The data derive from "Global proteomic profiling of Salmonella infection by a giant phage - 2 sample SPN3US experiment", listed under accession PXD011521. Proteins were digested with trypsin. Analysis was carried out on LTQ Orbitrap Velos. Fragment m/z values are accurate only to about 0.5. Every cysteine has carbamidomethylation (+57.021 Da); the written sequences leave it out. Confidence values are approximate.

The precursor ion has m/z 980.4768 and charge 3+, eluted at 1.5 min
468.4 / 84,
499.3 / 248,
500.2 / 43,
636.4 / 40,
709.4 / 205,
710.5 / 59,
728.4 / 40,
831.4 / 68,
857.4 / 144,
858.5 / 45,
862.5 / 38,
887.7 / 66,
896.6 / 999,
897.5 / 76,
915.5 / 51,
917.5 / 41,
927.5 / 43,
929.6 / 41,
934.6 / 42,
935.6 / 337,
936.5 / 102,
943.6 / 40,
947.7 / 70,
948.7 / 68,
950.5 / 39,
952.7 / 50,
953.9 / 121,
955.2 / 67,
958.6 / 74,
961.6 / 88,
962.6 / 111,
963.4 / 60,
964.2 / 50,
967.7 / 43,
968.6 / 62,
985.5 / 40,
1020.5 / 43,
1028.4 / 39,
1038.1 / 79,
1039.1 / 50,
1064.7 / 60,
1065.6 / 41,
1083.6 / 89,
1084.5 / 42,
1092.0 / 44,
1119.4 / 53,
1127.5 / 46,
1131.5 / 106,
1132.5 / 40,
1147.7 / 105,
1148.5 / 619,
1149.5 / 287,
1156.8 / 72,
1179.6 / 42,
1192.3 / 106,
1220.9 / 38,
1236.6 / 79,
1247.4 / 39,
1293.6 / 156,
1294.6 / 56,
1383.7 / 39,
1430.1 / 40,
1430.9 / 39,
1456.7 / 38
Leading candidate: MNIVVAEDLYPESLEGDEPEPLPQVR
Reliability: probable, 90%
Modified residues: none
Formula: C129H203N31O45S
Monoisotopic mass: 2938.4270 Da
Share of listed intensity explained: 59%
Cleavages seen: 10 of 25
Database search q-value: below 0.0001
Residues the ladder does not order: M1-V5, A6-E7, D8-L9, P11-E15, P19-E20, P21-L22, P23-R26
Assigned peaks:
m/z 896.6: y16++
m/z 1148.5: b10
m/z 935.6: y8
m/z 1149.5: b10 iso1
m/z 499.3: y4
m/z 709.4: y6
m/z 1192.3: y21++
m/z 1131.5: b10-NH3
m/z 1147.7: y20-H2O++
m/z 936.5: y8 iso1
m/z 468.4: y8++
m/z 1236.6: y11
m/z 1064.7: y9
m/z 710.5: y6 iso1
m/z 1092.0: y19++
m/z 500.2: y4 iso1
m/z 1179.6: y10
m/z 917.5: y8-H2O
m/z 1065.6: y9 iso1
m/z 1132.5: b10-NH3 iso1
m/z 985.5: b9